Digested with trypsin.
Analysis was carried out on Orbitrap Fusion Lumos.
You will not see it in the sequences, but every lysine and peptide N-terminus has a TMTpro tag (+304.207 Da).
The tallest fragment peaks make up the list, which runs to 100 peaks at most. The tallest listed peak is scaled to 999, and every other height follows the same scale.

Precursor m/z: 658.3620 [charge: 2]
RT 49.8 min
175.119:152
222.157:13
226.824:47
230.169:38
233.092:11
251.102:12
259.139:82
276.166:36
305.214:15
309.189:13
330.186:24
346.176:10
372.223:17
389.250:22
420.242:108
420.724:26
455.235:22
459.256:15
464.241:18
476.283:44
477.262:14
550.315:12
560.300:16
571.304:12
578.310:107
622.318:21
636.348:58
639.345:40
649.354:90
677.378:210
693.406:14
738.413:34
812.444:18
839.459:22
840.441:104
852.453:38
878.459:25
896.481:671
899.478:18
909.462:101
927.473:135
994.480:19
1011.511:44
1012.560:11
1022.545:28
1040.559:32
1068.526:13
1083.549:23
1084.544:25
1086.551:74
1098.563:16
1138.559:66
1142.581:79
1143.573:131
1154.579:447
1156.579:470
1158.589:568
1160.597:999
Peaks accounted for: y1 175.119 | y2-NH3 259.139 | y2 276.166 | intact tag 305.214 | y3-NH3 372.223 | y3 389.250 | b1 420.242 | b2-H2O 459.256 | y4 476.283 | b2 477.262 | a3 550.315 | b3-H2O 560.300 | b3 578.310 | y5-NH3 622.318 | y5 639.345 | precursor-H2O++ 649.354 | b4 677.378 | y6 738.413 | a5 812.444 | y7 839.459 | b5 840.441 | y8 896.481 | a6 899.478 | b6-H2O 909.462 | b6 927.473 | a7 1012.560 | b7-H2O 1022.545 | b7 1040.559
Peptide: DGTVYSITR - 99%
Modifications: only the fixed ones
Calculated monoisotopic mass: 1314.7104 Da
Precursor error: -0.7 ppm
Cleavages seen: 8 of 8
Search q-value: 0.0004
Measured neutral mass: 1314.709 Da
Order not fixed by the main ion series: none